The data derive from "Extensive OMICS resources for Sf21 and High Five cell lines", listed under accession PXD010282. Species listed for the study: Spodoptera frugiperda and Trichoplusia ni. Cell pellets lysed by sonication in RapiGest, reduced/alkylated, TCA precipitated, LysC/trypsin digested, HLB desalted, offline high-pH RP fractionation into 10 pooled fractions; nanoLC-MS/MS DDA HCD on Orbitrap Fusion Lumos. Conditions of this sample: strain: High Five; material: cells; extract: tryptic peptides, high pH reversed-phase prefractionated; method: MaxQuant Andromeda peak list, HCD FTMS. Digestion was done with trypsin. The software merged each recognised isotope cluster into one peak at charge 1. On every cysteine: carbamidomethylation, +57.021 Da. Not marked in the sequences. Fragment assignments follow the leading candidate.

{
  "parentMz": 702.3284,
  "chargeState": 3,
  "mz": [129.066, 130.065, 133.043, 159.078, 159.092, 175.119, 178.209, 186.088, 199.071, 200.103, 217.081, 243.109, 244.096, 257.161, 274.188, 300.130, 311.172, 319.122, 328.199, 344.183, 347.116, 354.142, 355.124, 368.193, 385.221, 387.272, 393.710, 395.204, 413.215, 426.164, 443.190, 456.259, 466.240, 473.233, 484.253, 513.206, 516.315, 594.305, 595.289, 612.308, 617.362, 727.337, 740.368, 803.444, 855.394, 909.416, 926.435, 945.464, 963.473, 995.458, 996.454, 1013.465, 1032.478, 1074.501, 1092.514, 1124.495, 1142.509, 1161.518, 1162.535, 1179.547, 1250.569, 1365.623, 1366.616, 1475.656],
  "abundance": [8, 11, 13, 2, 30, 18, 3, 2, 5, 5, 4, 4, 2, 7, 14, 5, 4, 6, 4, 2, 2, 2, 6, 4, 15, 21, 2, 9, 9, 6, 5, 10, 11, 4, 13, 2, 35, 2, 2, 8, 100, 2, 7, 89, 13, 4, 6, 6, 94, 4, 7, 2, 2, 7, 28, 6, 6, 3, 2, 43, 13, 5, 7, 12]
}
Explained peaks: 175.12 y1, 274.19 y2, 387.27 y3, 516.32 y4, 617.36 y5, 803.44 y6, 963.47 y7, 1092.51 y8, 1179.55 y9, 1365.62 y11, 129.07 b2, 186.09 b3, 243.11 b4, 300.13 b5, 413.22 b6, 484.25 b7, 612.31 b8, 740.37 b9, 855.39 b10, 926.44 b11, 1013.47 b12, 1142.51 b13, 257.16 y2-NH3, 393.71 y6-NH3^2, 945.46 y7-H2O, 473.23 y7-H2O^2, 1074.50 y8-H2O, 1475.66 y12-H2O, 395.20 b6-H2O, 466.24 b7-H2O, 594.31 b8-H2O, 595.29 b8-NH3, 995.46 b12-H2O, 1124.50 b13-H2O, 385.22 a6, 456.26 a7, 159.08 int(AS), 199.07 int(SE-H2O), 200.10 int(AQ), 217.08 int(SE), 319.12 int(CW-CO), 344.18 int(TEI), 347.12 int(CW), 443.19 int(AQQD), 133.04 imm. C(cam), 159.09 imm. W, 1366.62 y11+i
ID: GAGGGLAQQDASECWTEIVR [0.99]
Molecular formula: C87H137N27O32S
Intensity explained: 90%
Bond coverage: 18 of 19
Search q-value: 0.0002
Source protein: Ubiquitin carboxyl-terminal hydrolase 14 (LOC113503276, A0A7E5WJN0)
Protein positions: 190-209
Measured neutral mass: 2103.963 Da